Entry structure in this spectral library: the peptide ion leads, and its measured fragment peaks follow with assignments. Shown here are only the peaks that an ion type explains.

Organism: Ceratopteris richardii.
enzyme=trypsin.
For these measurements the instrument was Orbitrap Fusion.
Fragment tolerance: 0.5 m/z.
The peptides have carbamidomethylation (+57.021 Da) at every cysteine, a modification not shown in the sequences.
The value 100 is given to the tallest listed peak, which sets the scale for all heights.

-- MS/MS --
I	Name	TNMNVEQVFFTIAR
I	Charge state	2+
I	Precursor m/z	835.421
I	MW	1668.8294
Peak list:
1. 433.24: 27 a4
2. 460.18: 22 y4
3. 543.22: 42 b5-NH3
4. 607.27: 21 y5
5. 754.36: 67 y6
6. 826.08: 79 parent-H2O++
7. 981.55: 47 y8
8. 1110.60: 100 y9
9. 1111.54: 39 y9 isotope
10. 1209.64: 45 y10
11. 1210.64: 27 y10 isotope
12. 1311.52: 24 b11
13. 1323.78: 28 y11
Probability: 99%

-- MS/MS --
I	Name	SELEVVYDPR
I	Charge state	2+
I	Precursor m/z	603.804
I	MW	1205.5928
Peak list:
1. 272.14: 42 y2
2. 387.09: 13 y3
3. 459.08: 25 b4
4. 495.69: 11 y8++
5. 550.15: 54 y4
6. 551.14: 11 y4 isotope
7. 558.21: 48 b5
8. 559.30: 9 b5 isotope
9. 594.79: 100 parent-H2O++
10. 639.26: 10 b6-H2O
11. 649.31: 53 y5
12. 650.40: 14 y5 isotope
13. 657.29: 40 b6
14. 658.24: 8 b6 isotope
15. 748.34: 24 y6
16. 802.31: 11 b7-H2O
17. 820.38: 16 b7
18. 877.35: 16 y7
19. 878.29: 8 y7 isotope
20. 935.30: 34 b8
21. 936.41: 16 b8 isotope
22. 990.40: 14 y8
23. 991.46: 8 y8 isotope
Probability: 99%

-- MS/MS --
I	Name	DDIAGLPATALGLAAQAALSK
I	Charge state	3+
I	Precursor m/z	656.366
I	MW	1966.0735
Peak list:
1. 234.08: 7 y2
2. 344.08: 25 b3
3. 347.18: 19 y3
4. 415.16: 25 b4
5. 567.22: 7 b6-H2O
6. 585.22: 40 b6
7. 604.89: 11 b13++
8. 617.37: 10 y6
9. 688.31: 18 y7
10. 692.20: 36 y15++
11. 748.66: 10 y16++
12. 759.36: 12 y8
13. 775.46: 25 b17++
14. 777.03: 100 y17++
15. 811.11: 28 b18++
16. 812.31: 79 y18++
17. 867.89: 10 b19++
18. 868.99: 26 y19++
19. 911.22: 11 b20++
20. 929.59: 11 y10
Probability: 99%

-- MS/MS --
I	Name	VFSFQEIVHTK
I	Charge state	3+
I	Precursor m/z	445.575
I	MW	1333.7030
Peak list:
1. 219.16: 19 a2
2. 247.11: 13 b2
3. 484.27: 7 y4
4. 501.43: 6 y8++
5. 544.66: 100 y9++ or b9++
6. 609.52: 18 y10-H2O++ or b5
7. 618.44: 38 y10++
Probability: 99%

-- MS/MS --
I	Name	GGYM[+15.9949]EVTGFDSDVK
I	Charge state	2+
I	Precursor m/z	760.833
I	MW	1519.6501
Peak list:
1. 246.16: 5 y2
2. 425.05: 7 b4
3. 448.27: 9 y4
4. 536.23: 7 b5-H2O
5. 554.25: 6 b5
6. 563.24: 26 y5
7. 564.21: 8 y5 isotope
8. 635.31: 15 b6-H2O
9. 636.38: 8 b6-H2O isotope
10. 653.25: 37 b6
11. 654.24: 20 b6 isotope
12. 703.82: 11 y12++
13. 710.24: 15 y6
14. 711.31: 7 y6 isotope
15. 726.24: 9 a7
16. 736.27: 24 b7-H2O
17. 737.29: 15 b7-H2O isotope
18. 767.35: 15 y7
19. 768.40: 8 y7 isotope
20. 811.27: 11 b8
21. 868.31: 100 y8
22. 869.29: 52 y8 isotope
23. 940.31: 9 b9-H2O
24. 958.31: 17 b9
25. 959.34: 9 b9 isotope
26. 967.42: 22 y9
27. 968.54: 9 y9 isotope
28. 1073.41: 9 b10
29. 1074.32: 7 b10 isotope
30. 1096.46: 25 y10
31. 1097.43: 11 y10 isotope
32. 1243.54: 5 y11
33. 1275.49: 9 b12
34. 1276.35: 5 b12 isotope
35. 1374.56: 10 b13
36. 1375.43: 8 b13 isotope
Probability: 99%